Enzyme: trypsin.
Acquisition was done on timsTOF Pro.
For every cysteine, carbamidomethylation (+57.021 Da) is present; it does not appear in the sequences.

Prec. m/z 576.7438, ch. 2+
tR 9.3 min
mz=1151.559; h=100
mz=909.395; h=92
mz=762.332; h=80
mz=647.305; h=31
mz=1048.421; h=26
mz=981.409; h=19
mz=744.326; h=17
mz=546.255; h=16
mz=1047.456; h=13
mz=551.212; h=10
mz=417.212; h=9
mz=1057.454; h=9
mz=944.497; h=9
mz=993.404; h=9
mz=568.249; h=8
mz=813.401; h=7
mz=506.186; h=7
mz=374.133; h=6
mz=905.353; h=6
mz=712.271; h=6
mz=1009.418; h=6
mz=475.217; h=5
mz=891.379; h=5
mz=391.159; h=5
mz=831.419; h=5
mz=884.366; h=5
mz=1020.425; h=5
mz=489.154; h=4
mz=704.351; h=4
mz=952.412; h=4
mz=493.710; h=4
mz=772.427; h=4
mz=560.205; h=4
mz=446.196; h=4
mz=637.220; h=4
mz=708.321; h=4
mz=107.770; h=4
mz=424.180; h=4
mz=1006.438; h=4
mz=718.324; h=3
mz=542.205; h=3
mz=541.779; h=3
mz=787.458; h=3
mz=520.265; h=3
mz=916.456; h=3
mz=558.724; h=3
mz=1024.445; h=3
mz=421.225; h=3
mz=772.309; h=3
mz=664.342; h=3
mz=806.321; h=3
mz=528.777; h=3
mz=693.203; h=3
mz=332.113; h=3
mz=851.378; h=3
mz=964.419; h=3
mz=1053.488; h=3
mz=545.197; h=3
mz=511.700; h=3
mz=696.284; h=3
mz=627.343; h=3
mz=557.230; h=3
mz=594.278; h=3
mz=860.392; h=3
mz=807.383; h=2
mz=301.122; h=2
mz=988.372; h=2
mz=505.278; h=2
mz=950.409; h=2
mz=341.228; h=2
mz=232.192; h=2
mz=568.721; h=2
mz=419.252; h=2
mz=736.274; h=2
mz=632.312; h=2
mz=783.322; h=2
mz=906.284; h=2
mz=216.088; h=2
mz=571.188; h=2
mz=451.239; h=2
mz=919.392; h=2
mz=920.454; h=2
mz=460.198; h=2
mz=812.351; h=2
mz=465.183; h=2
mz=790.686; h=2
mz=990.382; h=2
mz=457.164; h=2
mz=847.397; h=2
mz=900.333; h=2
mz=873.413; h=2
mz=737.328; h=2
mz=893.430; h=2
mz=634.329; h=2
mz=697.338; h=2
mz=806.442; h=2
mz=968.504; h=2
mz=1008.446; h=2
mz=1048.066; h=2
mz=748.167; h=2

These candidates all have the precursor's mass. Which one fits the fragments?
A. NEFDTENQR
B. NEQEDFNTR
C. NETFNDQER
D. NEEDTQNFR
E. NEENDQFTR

A; NEFDTENQR. Matched ions (b and y): 7 for A, 1 for B, 1 for C, 1 for D and 1 for E.

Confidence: 99%
Fragment matches:
| m/z | ion |
|---|---|
| 374.133 | b3-NH3 |
| 391.159 | b3 |
| 417.212 | y3 |
| 446.196 | y7-H2O++ |
| 489.154 | b4-NH3 |
| 506.186 | b4 |
| 546.255 | y4 |
| 647.305 | y5 |
| 736.274 | b6 |
| 744.326 | y6-H2O |
| 762.332 | y6 |
| 891.379 | y7-H2O |
| 909.395 | y7 |
| 1020.425 | y8-H2O |